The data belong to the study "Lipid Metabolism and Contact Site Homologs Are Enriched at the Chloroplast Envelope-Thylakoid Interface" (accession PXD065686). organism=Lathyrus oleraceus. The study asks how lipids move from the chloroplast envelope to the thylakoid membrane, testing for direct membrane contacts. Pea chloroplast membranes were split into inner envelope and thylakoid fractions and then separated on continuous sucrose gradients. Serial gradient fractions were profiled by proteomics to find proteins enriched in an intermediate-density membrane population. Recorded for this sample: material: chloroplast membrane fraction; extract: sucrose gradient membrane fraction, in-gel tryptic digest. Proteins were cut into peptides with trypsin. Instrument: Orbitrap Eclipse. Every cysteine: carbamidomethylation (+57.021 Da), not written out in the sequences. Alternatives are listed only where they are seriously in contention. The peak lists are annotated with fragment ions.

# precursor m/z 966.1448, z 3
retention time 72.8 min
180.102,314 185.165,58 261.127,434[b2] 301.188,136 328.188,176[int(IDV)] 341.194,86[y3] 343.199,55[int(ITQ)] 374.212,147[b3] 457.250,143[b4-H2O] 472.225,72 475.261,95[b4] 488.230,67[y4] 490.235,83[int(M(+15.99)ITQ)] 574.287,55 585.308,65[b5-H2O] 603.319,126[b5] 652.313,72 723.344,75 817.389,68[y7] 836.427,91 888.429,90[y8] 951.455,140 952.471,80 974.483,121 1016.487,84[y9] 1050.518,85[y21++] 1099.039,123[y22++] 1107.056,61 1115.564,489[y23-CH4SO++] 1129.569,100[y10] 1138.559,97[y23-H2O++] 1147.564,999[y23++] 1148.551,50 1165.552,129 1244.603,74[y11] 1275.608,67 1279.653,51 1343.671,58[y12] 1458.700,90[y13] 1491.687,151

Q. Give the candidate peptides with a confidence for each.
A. IM(+15.99)ITQPPGGASGQAIDVDIQATEVM(+15.99)HGK
How sure: confident, 99%

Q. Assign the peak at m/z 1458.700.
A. m/z 1458.700 is assigned as y13, that is, the last 13 residues (DVDIQATEVMHGK), charge 1+.

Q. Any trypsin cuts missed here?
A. Missed cleavages: none.

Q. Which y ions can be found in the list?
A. y3, y4, y7, y8, y9, y10, y11, y12, y13, y21, y22 and y23.